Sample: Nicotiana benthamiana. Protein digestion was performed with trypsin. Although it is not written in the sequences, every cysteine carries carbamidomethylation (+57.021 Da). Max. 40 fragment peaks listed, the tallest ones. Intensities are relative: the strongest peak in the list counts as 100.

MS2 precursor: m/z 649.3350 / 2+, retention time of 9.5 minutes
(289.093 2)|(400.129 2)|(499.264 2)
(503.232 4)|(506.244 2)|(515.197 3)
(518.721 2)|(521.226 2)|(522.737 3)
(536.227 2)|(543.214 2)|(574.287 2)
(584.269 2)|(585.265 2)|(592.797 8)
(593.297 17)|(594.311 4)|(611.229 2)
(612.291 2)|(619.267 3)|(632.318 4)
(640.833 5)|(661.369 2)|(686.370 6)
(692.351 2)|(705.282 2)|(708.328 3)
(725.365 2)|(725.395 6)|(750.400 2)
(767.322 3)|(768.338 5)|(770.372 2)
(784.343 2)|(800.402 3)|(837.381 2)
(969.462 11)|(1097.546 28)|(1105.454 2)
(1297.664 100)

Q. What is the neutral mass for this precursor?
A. From (m/z − 1.00728) × 2 we get 1296.655 Da.

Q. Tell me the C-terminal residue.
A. It is lysine (K).

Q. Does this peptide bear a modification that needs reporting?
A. No, none.

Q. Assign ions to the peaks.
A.
612.291,y5
725.395,y6
969.462,y8
1097.546,y9
592.797,y10(2+)
686.370,b6
800.402,b7
584.269,y10-NH3(2+)
640.833,precursor-NH3(2+)
1297.664,precursor

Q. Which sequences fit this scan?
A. LSKDEINSTYK
Match confidence: 0.99
Not ruled out: none close

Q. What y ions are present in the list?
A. y5, y6, y8, y9 and y10.